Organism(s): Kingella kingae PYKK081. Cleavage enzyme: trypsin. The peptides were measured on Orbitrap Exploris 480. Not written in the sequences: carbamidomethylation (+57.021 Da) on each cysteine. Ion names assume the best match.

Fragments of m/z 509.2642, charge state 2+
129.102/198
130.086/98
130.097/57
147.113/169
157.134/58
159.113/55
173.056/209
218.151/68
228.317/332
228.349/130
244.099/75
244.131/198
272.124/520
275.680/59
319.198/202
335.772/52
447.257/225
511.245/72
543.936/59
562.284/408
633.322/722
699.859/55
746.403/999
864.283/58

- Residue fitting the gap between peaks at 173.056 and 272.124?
  Taking the difference yields 99.068, in agreement with valine (V), residue mass 99.068.

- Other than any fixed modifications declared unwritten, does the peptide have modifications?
  Negative.

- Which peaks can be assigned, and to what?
  147.113 (y1), 218.151 (y2), 319.198 (y3), 447.257 (y5), 562.284 (y6), 633.322 (y7), 746.403 (y8), 173.056 (b2), 272.124 (b3), 129.102 (y1-H2O), 130.086 (y1-NH3), 244.131 (a3)

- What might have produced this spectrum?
  DGVLADGATAK 0.99

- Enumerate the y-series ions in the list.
  y1, y2, y3, y5, y6, y7 and y8.

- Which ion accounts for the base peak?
  m/z 746.403 is labelled y8, which refers to the last 8 residues (LADGATAK), charge 1+.